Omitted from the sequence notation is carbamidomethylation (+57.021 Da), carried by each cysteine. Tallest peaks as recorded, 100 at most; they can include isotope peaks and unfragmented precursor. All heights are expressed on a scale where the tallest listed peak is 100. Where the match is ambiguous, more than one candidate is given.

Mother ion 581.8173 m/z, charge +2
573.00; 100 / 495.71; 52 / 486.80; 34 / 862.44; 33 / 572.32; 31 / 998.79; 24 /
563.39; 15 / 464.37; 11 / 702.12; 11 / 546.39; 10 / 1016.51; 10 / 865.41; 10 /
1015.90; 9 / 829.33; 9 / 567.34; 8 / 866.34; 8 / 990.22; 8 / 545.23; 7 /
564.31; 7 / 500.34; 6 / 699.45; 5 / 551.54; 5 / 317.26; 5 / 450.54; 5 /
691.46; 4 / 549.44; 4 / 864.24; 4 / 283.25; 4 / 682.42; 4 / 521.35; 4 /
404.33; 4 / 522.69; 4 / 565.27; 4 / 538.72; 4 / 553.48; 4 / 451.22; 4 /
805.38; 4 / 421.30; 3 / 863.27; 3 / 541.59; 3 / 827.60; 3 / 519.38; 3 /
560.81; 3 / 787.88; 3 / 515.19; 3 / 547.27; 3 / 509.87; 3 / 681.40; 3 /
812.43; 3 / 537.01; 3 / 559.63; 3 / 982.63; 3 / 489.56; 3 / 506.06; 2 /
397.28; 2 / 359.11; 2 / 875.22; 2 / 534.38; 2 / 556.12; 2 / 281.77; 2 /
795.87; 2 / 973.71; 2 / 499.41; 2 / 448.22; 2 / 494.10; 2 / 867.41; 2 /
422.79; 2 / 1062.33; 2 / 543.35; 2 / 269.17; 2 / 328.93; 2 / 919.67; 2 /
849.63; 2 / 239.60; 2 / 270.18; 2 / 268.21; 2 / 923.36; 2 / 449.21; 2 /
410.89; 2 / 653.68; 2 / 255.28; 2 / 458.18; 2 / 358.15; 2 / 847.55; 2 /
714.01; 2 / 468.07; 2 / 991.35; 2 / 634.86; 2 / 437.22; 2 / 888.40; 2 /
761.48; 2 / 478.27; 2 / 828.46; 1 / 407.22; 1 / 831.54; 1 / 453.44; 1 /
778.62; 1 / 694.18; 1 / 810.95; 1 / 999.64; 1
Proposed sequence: ATQGNNLFGIK, 99%
Share of listed intensity explained: 42%; Bonds covered: 7 of 10; Protein match: Cell wall hydrolase/muramidase (acm2, F9URD9); Protein positions: 285-295; Organism: Lactiplantibacillus plantarum; Residues the ladder does not order: G4-N5, N6-L7, G9-I10
Peak identities: 283.25: b3-H2O; 317.26: y3; 464.37: y4; 495.71: y9^2; 546.39: y10^2; 573.00: prec-H2O^2; 681.40: b7-H2O; 682.42: b7-NH3; 691.46: y6; 699.45: b7; 829.33: b8-NH3; 862.44: y8; 863.27: y8 iso1; 1016.51: b10

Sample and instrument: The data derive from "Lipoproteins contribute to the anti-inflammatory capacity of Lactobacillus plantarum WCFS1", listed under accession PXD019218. The sample analysed here came from Lactiplantibacillus plantarum WCFS1. Lactobacillus plantarum WCFS1 wild type and its lgt (prolipoprotein diacylglyceryl transferase) deletion mutant were compared by proteomics of culture supernatant proteins. The aim was to see how loss of lipoprotein acylation changes the secreted proteins, including release of lipoproteins. Experimental condition: strain: WCFS1; material: culture supernatant proteins; medium: chemically defined medium; extract: TCA precipitation, SDS-PAGE gel slices; genotype: lgt deletion mutant; fraction: gel slice 2. Proteins were cut into peptides with trypsin. MS instrument: LTQ Orbitrap | fragmentation: CID. Fragment m/z values are accurate only to about 0.5.